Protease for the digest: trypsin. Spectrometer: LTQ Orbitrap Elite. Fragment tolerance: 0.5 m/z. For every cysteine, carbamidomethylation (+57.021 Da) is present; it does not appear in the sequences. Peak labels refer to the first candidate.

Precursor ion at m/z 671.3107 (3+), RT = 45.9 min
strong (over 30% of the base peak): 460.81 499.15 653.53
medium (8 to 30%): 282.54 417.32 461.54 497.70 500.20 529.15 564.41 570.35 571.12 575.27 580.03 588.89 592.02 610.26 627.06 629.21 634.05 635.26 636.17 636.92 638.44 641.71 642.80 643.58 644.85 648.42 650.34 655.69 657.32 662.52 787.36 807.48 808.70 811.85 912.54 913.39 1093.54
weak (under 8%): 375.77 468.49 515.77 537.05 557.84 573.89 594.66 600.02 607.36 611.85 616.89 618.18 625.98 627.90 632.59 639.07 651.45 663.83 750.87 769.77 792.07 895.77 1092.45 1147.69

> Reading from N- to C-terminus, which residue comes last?
Arginine, i.e. R.

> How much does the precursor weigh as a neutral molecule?
2010.910 Da, found by subtracting 1.00728 from the m/z and multiplying the difference by 3.

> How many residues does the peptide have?
It contains 19 residues.

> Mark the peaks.
y4	417.32
y5 +F	564.41
y6^2+ +W	375.77
y7 +G	807.48
y11^2+	575.27
y15^2+	811.85
y17^2+ +DS	912.54
b11	1092.45
b9^2+ or y13^3+	460.81

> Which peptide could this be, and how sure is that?
1. STDSNKDDGGDLGWFGKGR [firm, 99%]

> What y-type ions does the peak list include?
y4, y5, y6, y7, y11, y15 and y17.

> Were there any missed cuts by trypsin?
2; cleavage was missed after K6 and K17.

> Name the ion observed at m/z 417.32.
Identity of m/z 417.32: y4 - the last 4 residues (GKGR), charge 1+.